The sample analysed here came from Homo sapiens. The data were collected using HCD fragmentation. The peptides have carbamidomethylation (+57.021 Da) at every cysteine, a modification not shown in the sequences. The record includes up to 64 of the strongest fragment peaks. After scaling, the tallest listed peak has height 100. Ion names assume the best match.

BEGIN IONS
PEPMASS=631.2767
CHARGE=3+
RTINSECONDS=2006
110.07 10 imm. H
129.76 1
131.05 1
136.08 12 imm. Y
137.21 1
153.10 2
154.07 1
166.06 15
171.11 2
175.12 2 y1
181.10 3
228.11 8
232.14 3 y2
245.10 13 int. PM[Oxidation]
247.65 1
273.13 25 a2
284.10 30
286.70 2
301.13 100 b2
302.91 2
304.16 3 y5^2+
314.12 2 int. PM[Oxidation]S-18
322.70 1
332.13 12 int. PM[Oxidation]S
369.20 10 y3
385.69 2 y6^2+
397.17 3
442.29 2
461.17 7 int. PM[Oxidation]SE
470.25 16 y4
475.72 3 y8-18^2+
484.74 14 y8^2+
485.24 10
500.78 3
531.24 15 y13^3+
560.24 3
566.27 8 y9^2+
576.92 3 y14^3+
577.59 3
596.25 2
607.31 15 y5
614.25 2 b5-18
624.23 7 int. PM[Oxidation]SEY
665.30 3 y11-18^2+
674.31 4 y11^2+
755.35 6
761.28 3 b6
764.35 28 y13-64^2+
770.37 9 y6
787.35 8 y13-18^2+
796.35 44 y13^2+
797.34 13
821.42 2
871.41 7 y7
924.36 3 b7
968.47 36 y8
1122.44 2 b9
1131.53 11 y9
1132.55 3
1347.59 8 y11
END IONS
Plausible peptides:
#1 YHPM[Oxidation]SEYPTYHTHGR 0.99
PTMs: oxidation on M4; Calculated monoisotopic mass: 1890.8108 Da; Precursor error: -1.3 ppm; Share of listed intensity explained: 79%; Source protein: Mucin-1 (MUC1, P15941); Position in protein: 1203-1217; Protein's organism: Homo sapiens